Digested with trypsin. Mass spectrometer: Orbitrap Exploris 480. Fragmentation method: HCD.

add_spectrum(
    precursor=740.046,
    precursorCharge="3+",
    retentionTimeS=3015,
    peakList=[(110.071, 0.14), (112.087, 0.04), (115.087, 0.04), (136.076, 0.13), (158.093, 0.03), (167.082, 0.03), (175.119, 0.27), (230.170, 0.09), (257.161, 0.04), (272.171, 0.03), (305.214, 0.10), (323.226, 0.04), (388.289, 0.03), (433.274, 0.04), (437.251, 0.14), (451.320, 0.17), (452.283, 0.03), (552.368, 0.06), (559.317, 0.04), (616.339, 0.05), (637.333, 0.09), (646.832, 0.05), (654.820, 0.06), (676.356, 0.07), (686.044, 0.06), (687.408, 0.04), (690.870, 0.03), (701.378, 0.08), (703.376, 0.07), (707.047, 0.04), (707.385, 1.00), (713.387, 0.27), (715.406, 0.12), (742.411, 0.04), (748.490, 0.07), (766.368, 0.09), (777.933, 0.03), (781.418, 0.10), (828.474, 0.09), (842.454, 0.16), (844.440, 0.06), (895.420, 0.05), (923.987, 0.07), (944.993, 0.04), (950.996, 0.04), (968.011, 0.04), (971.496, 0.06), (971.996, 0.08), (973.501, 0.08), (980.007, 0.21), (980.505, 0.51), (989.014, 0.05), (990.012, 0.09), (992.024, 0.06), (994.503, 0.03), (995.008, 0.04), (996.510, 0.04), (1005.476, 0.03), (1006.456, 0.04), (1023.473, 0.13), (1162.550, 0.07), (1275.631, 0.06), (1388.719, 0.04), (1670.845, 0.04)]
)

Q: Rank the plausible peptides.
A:
1) [TMTpro]-QGS[Phospho]GVILRQEEAEYVR (99%)

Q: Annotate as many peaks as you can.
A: precursor-H3PO4 3+ = 707.385 | y1 = 175.119 | b13-H3PO4 2+ = 842.454 | y3 = 437.251 | y8 = 1023.473 | immonium Y = 136.076 | b5-H3PO4 = 715.406 | cleaved tag = 305.214 | y13 2+ = 781.418 | y5 = 637.333 | y6 = 766.368 | y9-NH3 = 1162.550 | y11 2+ = 703.376 | b14-H3PO4 2+ = 923.987 | y10-NH3 = 1275.631 | y15-H3PO4 2+ = 844.440 | b4-H3PO4 = 616.339 | y10 2+ = 646.832 | y7 = 895.420 | b11-H3PO4 2+ = 742.411 | b3-H3PO4 = 559.317 | b1 = 433.274 | immonium R-NH3 = 112.087 | y2-NH3 = 257.161 | y11-NH3 = 1388.719 | y8-NH3 = 1006.456 | b12-H3PO4 2+ = 777.933 | y1-NH3 = 158.093 | y8-H2O = 1005.476

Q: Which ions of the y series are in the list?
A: y1, y3, y5, y6, y7, y8, y10, y11 and y13.

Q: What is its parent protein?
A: Adapter molecule crk (CRK, P46108), residues 123 to 138.

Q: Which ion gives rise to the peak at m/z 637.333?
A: m/z 637.333 is due to y5, that is, the last 5 residues (AEYVR), charge 1+.

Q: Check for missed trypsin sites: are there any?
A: 1 in total, after R8.